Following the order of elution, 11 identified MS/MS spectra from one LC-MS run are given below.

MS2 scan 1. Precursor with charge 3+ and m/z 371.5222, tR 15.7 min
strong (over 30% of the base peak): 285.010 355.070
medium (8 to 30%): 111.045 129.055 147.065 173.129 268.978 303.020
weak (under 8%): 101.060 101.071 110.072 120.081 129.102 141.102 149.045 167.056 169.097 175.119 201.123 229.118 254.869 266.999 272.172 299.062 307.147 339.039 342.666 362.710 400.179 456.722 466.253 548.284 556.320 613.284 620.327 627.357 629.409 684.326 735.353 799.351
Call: TVLDAM[Oxidation]GHPR - fairly high
Modified residues: oxidation on M6
Formula: C46H77N15O15S
Mass error: +0.3 ppm
Bonds covered: 7 of 9
Source protein: Putative L-lactate dehydrogenase (lldD, P9WND5)
Order not shown by the fragments: T1-V2, G7-H8
Ions assigned:
mz,ion
110.072,H immonium
173.129,a2+
175.119,y1+
201.123,b2+
272.172,y2+
307.147,y5++
342.666,y6++
400.179,y7++
456.722,y8++
466.253,y4+
613.284,y5+
620.327,y6-CH4SO+
684.326,y6+
735.353,y7-CH4SO+
799.351,y7+

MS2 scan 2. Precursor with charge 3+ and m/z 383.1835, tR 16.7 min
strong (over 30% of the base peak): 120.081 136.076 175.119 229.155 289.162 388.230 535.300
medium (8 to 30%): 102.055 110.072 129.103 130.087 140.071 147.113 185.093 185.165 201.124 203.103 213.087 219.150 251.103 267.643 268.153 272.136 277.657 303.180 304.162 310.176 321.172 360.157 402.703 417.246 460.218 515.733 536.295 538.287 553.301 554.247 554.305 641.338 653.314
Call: VEDYSHIER - high
Modified residues: none
Formula: C49H74N14O18
Mass error: -1.6 ppm
Bonds covered: 7 of 8
Source protein: Anthranilate synthase component 1 (trpE, P9WFX3)
Order not shown by the fragments: V1-E2
Ions assigned:
mz,ion
102.055,E immonium
110.072,H immonium
136.076,Y immonium
175.119,y1+
201.124,a2+
277.657,y4++
304.162,y2+
321.172,y5++
402.703,y6++
417.246,y3+
460.218,y7++
515.733,y8-H2O++
536.295,y4-H2O+
554.305,y4+
641.338,y5+

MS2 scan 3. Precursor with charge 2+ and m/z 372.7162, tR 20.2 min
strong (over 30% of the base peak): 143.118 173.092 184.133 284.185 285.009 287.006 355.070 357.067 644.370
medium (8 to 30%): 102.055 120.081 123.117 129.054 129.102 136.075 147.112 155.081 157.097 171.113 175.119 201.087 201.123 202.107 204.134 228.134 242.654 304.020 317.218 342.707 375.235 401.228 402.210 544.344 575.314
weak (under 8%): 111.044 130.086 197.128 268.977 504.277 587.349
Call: AELNLGK - fairly high
Modified residues: none
Formula: C32H57N9O11
Mass error: +0.1 ppm
Bonds covered: 4 of 6
Source protein: Probable oxidoreductase (Rv3777, P72043)
Order not shown by the fragments: A1-E2, L3-N4
Ions assigned:
mz,ion
102.055,E immonium
129.102,y1-H2O+
130.086,y1-NH3+
147.112,y1+
173.092,a2+
201.087,b2+
204.134,y2+
317.218,y3+
544.344,y5+

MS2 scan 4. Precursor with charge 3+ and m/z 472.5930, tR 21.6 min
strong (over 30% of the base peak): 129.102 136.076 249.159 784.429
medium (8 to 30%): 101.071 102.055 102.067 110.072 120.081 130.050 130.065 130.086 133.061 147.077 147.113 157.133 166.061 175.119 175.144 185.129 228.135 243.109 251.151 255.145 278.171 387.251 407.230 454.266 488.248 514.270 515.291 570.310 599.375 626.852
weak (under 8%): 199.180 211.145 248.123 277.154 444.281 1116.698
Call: YLLNQPAKPTDR - fairly high
Modified residues: none
Formula: C63H102N18O19
Mass error: +0.2 ppm
Bonds covered: 5 of 11
Source protein: Medium/long-chain-fatty-acid--CoA ligase FadD6 (fadD6, O05307)
Order not shown by the fragments: L3-Q5, P6-K8, P9-D11
Ions assigned:
mz,ion
101.071,Q immonium
136.076,Y immonium
175.119,y1+
249.159,a2+
277.154,b2+
488.248,y4+
570.310,y10++
626.852,y11++
784.429,y7+

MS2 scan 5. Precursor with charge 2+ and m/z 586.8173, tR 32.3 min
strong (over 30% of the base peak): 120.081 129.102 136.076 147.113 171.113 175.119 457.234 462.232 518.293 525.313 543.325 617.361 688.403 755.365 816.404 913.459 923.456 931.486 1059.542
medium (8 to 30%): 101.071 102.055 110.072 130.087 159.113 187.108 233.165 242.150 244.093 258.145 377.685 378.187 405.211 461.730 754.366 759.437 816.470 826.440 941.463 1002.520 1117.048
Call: IGADGAAVLTER - high
Modified residues: none
Formula: C49H85N15O18
Mass error: +0.3 ppm
Bonds covered: 9 of 11
Source protein: Epoxide hydrolase EphG (ephG, O33283)
Order not shown by the fragments: D4-G5, T10-E11
Ions assigned:
mz,ion
102.055,E immonium
171.113,b2+
175.119,y1+
242.150,b3+
244.093,int(GAD)
405.211,y3+
518.293,y4+
617.361,y5+
688.403,y6+
759.437,y7+
931.486,y9+
1002.520,y10+
1059.542,y11+

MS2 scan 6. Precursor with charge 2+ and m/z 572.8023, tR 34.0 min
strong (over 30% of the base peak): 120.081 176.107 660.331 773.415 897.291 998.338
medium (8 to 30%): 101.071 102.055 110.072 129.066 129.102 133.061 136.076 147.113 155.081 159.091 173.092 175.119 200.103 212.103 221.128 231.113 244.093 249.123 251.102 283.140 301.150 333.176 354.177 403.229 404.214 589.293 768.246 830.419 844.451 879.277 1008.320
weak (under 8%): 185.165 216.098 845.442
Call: AGATALAADLDR - high
Modified residues: none
Formula: C47H81N15O18
Mass error: +1.4 ppm
Bonds covered: 8 of 11
Source protein: Proline--tRNA ligase (proS, P9WFT9)
Order not shown by the fragments: A1-G2, A8-D9, L10-D11
Ions assigned:
mz,ion
101.071,a2+
129.066,b2+
175.119,y1+
200.103,b3+
283.140,b4-H2O+
301.150,b4+
354.177,b5-H2O+
403.229,y3+
589.293,y5+
660.331,y6+
773.415,y7+
844.451,y8+

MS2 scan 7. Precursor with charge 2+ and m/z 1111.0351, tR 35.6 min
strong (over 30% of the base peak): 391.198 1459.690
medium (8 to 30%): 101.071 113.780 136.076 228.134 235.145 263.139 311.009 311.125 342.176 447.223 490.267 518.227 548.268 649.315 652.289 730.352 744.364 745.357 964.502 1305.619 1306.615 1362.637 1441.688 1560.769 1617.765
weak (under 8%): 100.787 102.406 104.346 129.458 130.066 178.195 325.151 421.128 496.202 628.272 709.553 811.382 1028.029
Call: YVQVNGTPGPDETTLTTGDAGK - high
Modified residues: none
Formula: C94H149N25O37
Mass error: +0.5 ppm
Bonds covered: 12 of 21
Source protein: Superoxide dismutase [Cu-Zn] (sodC, P9WGE9)
Order not shown by the fragments: Y1-V2, G6-T7, P10-E12, G18-K22
Ions assigned:
mz,ion
101.071,Q immonium
136.076,Y immonium
228.134,int(VQ)
235.145,a2+
263.139,b2+
342.176,int(QVN)
391.198,b3+
447.223,y5+
490.267,b4+
496.202,int(PGPDE)
548.268,y6+
649.315,y7+
730.352,y15++
744.364,b7-H2O+
745.357,b7-NH3+
964.502,y10+
1305.619,y13+
1306.615,y13+ 13C
1362.637,y14+
1459.690,b14+
1617.765,y17+

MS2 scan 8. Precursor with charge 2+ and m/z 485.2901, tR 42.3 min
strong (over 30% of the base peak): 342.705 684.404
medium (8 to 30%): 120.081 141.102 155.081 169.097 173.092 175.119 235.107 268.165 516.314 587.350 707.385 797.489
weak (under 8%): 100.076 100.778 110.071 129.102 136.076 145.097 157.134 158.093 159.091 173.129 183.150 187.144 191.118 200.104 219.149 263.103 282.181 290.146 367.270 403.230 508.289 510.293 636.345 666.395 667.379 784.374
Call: ATLPALIDR - high
Modified residues: none
Formula: C43H76N12O13
Mass error: +0.2 ppm
Bonds covered: 7 of 8
Source protein: Probable oxidoreductase (Rv2129c, O33263)
Order not shown by the fragments: A1-T2
Ions assigned:
mz,ion
141.102,int(PA-CO)
145.097,a2+
155.081,b2-H2O+
158.093,y1-NH3+
169.097,int(PA)
173.092,b2+
175.119,y1+
268.165,b3-H2O+
282.181,int(LPA)
290.146,y2+
342.705,y6++
403.230,y3+
510.293,int(PALID)
516.314,y4+
587.350,y5+
666.395,y6-H2O+
667.379,y6-NH3+
684.404,y6+
797.489,y7+

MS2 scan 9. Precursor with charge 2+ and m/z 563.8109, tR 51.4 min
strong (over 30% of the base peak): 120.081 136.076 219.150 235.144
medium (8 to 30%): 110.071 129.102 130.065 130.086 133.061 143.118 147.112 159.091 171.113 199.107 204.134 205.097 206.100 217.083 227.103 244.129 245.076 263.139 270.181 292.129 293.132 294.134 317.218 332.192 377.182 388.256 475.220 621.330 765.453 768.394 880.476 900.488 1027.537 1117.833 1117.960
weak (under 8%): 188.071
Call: VFDYTLAIGK - high
Modified residues: none
Formula: C54H83N11O15
Mass error: +0.2 ppm
Bonds covered: 7 of 9
Source protein: Probable fatty oxidation protein FadB (fadB, O53872)
Order not shown by the fragments: Y4-L6
Ions assigned:
mz,ion
120.081,F immonium
129.102,y1-H2O+
130.086,y1-NH3+
136.076,Y immonium
143.118,int(IG-CO)
147.112,y1+
171.113,int(IG)
204.134,y2+
219.150,a2+
317.218,y3+
388.256,y4+
765.453,y7+
880.476,y8+
1027.537,y9+

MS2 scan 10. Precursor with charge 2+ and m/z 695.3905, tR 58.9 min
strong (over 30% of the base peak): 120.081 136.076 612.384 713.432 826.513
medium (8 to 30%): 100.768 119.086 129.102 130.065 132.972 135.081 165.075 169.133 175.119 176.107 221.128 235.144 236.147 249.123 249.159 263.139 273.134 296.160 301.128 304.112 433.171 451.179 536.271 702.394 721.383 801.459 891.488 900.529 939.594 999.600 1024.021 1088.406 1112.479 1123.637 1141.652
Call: FTDSIITPLINR - high
Modified residues: none
Formula: C63H104N16O19
Mass error: +0.1 ppm
Bonds covered: 6 of 11
Source protein: Large-conductance mechanosensitive channel (mscL, P9WJN5)
Order not shown by the fragments: F1-T2, D3-S4, P8-N11
Ions assigned:
mz,ion
120.081,F immonium
175.119,y1+
221.128,a2+
249.123,b2+
304.112,int(TDS)
433.171,b4-H2O+
451.179,b4+
612.384,y5+
713.432,y6+
826.513,y7+
939.594,y8+
1123.637,y10-H2O+
1141.652,y10+

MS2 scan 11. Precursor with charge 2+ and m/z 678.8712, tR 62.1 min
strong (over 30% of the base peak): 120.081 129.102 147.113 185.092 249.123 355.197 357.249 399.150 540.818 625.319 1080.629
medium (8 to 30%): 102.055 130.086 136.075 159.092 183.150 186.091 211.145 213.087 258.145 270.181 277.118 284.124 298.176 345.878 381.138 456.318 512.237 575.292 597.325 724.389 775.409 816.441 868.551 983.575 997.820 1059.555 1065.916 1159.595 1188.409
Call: FEPDADLLVPLK - high
Modified residues: none
Formula: C64H101N13O19
Mass error: -4.3 ppm
Bonds covered: 6 of 11
Source protein: Phosphoribosylformylglycinamidine synthase subunit PurQ (purQ, P9WHL5)
Order not shown by the fragments: F1-E2, A5-L8, P10-L11
Ions assigned:
mz,ion
102.055,E immonium
120.081,F immonium
129.102,y1-H2O+
130.086,y1-NH3+
147.113,y1+
183.150,int(PL-CO)
185.092,int(PD-CO)
211.145,int(PL)
213.087,int(PD)
249.123,a2+
277.118,b2+
284.124,int(PDA)
357.249,y3+
399.150,int(PDAD)
456.318,y4+
512.237,int(PDADL)
540.818,y10++
625.319,int(PDADLL)
868.551,y8+
983.575,y9+
1080.629,y10+

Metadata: The study covers Homo sapiens and Mycobacterium tuberculosis H37Rv. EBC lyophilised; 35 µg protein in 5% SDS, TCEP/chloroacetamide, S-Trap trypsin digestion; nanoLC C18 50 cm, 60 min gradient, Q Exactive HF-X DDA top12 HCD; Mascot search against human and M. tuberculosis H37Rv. Sample conditions: material: exhaled breath condensate; extract: total protein, trypsin digest. Peptides were produced with trypsin as the protease. Spectrometer: Q Exactive HF-X.